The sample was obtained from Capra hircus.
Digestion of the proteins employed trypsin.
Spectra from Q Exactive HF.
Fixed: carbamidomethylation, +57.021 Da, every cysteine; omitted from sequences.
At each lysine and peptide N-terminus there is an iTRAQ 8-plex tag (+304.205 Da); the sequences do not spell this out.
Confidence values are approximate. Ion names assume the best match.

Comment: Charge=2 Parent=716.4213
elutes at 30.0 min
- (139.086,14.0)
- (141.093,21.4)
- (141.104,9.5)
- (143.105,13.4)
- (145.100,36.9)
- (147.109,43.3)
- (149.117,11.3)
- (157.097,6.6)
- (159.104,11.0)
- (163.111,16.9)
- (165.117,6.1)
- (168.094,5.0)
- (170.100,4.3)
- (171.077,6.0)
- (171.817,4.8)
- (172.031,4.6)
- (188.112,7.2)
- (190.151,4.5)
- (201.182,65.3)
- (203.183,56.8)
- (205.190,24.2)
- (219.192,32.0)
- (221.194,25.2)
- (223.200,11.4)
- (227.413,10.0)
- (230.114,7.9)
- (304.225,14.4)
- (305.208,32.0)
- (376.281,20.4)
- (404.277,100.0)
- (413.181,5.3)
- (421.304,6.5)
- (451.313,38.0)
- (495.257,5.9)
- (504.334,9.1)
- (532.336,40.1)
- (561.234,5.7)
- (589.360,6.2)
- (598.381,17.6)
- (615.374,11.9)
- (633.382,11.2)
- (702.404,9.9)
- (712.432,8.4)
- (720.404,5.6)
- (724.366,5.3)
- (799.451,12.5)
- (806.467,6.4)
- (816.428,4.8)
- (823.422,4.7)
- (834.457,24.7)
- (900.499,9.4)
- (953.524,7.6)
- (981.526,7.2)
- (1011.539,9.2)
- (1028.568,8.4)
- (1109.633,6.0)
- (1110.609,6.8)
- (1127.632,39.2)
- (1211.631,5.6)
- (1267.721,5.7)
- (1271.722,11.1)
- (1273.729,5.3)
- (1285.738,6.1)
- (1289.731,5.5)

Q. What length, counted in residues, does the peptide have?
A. The peptide has 7 residues.

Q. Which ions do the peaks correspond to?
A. {"451.313": "y1 +K", "598.381": "y2 +F", "712.432": "y3 +N", "799.451": "y4 +S", "900.499": "y5 +T", "1028.568": "y6 +Q", "404.277": "b1 +V", "532.336": "b2 +Q", "633.382": "b3 +T", "720.404": "b4 +S", "834.457": "b5 +N", "981.526": "b6 +F", "1011.539": "y6-17", "615.374": "b3-18", "702.404": "b4-18", "376.281": "a1", "504.334": "a2", "953.524": "a6", "305.208": "intact tag"}

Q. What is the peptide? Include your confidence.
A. VQTSNFK - 0.99

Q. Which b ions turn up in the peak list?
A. b1, b2, b3, b4, b5 and b6.

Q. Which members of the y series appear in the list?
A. y1, y2, y3, y4, y5 and y6.